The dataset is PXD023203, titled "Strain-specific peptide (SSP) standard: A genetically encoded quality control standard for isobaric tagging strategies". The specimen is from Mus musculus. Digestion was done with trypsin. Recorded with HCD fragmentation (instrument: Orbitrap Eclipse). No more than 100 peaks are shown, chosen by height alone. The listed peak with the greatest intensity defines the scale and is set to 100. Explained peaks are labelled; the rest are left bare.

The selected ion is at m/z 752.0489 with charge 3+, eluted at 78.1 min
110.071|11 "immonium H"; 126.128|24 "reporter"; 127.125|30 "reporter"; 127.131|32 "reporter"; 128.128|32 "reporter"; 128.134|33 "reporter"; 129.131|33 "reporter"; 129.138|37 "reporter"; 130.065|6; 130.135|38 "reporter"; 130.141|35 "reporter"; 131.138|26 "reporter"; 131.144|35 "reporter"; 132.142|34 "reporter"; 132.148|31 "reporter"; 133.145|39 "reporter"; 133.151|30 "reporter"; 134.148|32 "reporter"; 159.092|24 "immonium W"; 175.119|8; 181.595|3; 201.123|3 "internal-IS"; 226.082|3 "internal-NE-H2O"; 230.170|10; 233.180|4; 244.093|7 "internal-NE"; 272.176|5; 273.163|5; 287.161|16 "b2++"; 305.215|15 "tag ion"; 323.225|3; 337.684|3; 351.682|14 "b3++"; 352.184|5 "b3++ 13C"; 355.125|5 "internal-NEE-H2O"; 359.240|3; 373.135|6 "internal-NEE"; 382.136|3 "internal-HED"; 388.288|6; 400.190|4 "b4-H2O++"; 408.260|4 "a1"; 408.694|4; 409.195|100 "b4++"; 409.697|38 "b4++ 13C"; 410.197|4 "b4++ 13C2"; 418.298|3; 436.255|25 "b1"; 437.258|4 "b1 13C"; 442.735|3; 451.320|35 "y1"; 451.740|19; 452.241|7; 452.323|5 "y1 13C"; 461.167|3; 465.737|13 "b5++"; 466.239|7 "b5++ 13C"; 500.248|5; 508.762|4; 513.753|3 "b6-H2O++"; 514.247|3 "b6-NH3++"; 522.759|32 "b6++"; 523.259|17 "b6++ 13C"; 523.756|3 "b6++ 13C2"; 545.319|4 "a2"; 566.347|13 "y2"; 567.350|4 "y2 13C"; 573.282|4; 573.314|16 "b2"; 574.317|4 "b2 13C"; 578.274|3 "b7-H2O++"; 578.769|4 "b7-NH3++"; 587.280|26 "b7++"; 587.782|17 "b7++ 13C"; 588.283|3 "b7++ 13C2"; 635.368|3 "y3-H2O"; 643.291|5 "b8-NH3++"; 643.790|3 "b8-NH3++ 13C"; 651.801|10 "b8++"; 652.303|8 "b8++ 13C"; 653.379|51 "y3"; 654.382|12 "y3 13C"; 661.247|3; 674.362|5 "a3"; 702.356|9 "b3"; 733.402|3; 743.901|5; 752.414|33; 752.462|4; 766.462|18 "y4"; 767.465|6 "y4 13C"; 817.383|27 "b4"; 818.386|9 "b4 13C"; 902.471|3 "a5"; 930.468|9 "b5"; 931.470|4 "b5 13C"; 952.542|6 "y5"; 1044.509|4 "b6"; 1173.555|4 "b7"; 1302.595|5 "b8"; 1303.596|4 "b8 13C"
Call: [TMTpro]-MHEDINEEWISDK[TMTpro], probability 0.99
Elemental formula: C86[13C]14H154N20[15N]4O32S; Matched intensity: 89%; Cleavages seen: 12 of 12; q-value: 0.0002; Organism: Mus musculus; Stretches of unproven order: none